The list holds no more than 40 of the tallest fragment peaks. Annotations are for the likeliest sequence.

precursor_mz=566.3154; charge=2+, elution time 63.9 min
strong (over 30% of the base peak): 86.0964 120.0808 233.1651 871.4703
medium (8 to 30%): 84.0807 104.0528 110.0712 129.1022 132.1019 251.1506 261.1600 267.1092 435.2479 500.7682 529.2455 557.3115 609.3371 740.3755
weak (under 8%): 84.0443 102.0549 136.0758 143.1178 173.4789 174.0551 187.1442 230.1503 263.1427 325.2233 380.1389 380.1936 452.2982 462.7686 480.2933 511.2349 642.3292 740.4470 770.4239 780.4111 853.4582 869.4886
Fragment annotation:
m/z 132.1019: y1
m/z 263.1427: y2
m/z 529.2455: y4
m/z 642.3292: y5
m/z 770.4239: y6
m/z 871.4703: y7
m/z 261.1600: b2
m/z 740.4470: b6
m/z 869.4886: b7
m/z 435.2479: b7++
m/z 500.7682: b8++
m/z 511.2349: y4-H2O
m/z 853.4582: y7-H2O
m/z 233.1651: a2
m/z 557.3115: prec-H2O++
m/z 230.1503: internal TK
m/z 251.1506: internal IH
m/z 267.1092: internal HE
m/z 380.1936: internal IHE
m/z 480.2933: internal TKIH
m/z 84.0443: E-H2O immonium
m/z 84.0807: K-NH3 immonium
m/z 86.0964: L/I immonium
m/z 102.0549: E immonium
m/z 104.0528: M immonium
m/z 110.0712: H immonium
m/z 120.0808: F immonium
Assignment: FLTKIHEML, probability 0.99
Elemental formula: C53H86N12O13S; Error: +0.4 ppm; Intensity explained: 82%; Cleavages seen: 7 of 8; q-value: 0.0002; Protein match: Apolipoprotein L2 (APOL2, Q9BQE5); Neutral mass: 1130.616 Da; Order not fixed by the main ion series: F1-L2

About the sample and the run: Species sampled: Homo sapiens. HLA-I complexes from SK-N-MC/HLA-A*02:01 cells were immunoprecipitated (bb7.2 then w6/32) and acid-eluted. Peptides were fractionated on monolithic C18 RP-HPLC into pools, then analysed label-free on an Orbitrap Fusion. Recorded for this sample: run type: fraction series; strain: SK-N-MC expressing HLA-A*02:01; material: cells; health: Ewing sarcoma; treatment: interferon gamma; dose: 100 IU/mL; time: 24 h; extract: HLA class I peptides (bb7.2 immunoprecipitation); fraction: 4. No enzymatic digestion preceded the measurement of these peptides. Precursors were fragmented using HCD; instrument: Orbitrap Fusion.